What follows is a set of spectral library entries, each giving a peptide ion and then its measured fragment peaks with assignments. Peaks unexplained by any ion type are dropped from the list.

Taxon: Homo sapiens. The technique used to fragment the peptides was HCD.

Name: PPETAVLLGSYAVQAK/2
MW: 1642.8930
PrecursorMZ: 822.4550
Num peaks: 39
101.071 41 immonium Q
129.102 72 y1-H2O
130.086 39 y1-NH3
136.076 100 immonium Y
147.113 72 y1
185.165 29 internal VL-CO
199.109 20 internal PE-CO
200.140 20 y2-H2O
201.124 20 y2-NH3
213.161 23 internal VL
218.150 70 y2
227.104 28 internal PE
228.134 42 internal VQ
299.172 11 internal AVQ
324.155 40 b3
328.153 18 internal PET
328.199 42 y3-H2O
329.180 42 y3-NH3
346.209 69 y3
399.189 24 internal PETA
425.203 40 b4
445.279 26 y4
478.231 22 b5-H2O
496.239 38 b5
498.259 34 internal PETAV
567.315 22 a6
595.309 86 b6
708.392 56 b7
773.926 17 y15 2+
813.446 29 precursor-H2O 2+
936.516 59 y9
947.516 30 b10-H2O
965.532 28 b10
1049.603 67 y10
1148.672 32 y11
1199.631 42 b12
1219.705 21 y12
1298.708 35 b13
1320.745 23 y13
Chance of being right: 99%

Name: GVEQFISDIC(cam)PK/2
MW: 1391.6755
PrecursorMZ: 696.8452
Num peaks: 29
120.080 43 immonium F
129.102 100 a2
130.086 11 y1-NH3
133.043 15 immonium C(cam)
147.113 24 y1
157.097 44 b2
226.155 11 y2-H2O
229.118 8 internal VE
230.114 7 internal EQ-CO
233.165 13 internal FI-CO
240.098 51 internal EQ-H2O
244.165 89 y2
258.108 36 internal EQ
261.160 8 internal FI
286.140 22 b3
316.149 25 internal ISD
386.185 10 y3-H2O
387.164 30 internal EQF-H2O
404.195 69 y3
405.176 14 internal EQF
463.217 16 internal FISD
476.180 18 internal SDIC(cam)
517.279 38 y4
545.272 11 y9-H2O 2+
561.267 10 b5
632.305 21 y5
719.338 100 y6
832.421 65 y7
979.488 45 y8
Chance of being right: 99%